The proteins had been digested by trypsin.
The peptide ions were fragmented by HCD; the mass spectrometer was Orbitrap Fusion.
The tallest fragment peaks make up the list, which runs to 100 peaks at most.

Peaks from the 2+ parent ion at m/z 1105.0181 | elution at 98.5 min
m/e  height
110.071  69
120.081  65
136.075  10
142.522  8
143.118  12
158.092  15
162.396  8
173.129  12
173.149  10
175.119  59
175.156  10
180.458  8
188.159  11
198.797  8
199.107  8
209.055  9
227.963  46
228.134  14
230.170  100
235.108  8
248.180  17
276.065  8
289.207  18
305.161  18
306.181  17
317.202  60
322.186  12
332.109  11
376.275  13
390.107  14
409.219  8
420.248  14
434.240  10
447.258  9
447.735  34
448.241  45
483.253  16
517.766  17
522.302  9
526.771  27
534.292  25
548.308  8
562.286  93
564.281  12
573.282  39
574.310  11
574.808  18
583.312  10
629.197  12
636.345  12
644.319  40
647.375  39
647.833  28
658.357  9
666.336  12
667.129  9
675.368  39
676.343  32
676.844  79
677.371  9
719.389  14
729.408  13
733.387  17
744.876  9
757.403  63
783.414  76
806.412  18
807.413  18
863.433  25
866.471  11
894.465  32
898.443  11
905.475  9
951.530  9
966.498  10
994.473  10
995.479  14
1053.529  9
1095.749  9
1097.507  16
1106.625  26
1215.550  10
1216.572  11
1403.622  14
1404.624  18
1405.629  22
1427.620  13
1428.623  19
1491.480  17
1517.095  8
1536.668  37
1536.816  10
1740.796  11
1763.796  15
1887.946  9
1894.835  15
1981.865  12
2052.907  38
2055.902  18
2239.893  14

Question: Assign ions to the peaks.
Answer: 175.119 is y1, 322.186 is y2, 522.302 is y4, 636.345 is y5, 783.414 is y6, 898.443 is y7, 1403.622 is y12, 317.202 is b1, 448.241 is b2, 562.286 is b3, 675.368 is b4, 806.412 is b5, 863.433 is b6, 994.473 is b7, 158.092 is y1-17, 305.161 is y2-17, 289.207 is a1, 420.248 is a2, 534.292 is a3, 647.375 is a4, 332.109 is internal SED, 120.081 is imm. F, 230.170 is tag ion, 807.413 is b5 isotope, 1404.624 is y12 isotope, 1405.629 is y12 2nd isotope

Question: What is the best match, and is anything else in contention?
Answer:
- [TMT6plex]-SMNIMGMTSEDFNSIFR: 99%

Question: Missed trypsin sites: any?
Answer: Missed sites: 0.